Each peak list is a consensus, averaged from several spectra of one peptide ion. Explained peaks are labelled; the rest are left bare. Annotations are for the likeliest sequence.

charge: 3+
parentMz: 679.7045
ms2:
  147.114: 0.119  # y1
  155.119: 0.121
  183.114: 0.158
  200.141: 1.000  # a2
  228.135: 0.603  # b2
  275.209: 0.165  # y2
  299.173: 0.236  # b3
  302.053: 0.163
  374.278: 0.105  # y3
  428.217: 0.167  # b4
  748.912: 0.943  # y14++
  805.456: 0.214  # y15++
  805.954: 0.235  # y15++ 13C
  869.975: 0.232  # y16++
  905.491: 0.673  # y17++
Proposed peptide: NLAELPASAAHSHQHVVKK
Posterior probability: 90%
Other contenders: none found
Mods: none
Molecular formula: C89H145N29O26
Calculated monoisotopic mass: 2036.0916 Da
Cleavages seen: 7 of 18
Residues the ladder does not order: N1-L2, P6-V16

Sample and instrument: The biological material was derived from Escherichia coli. Precursor fragmentation: HCD.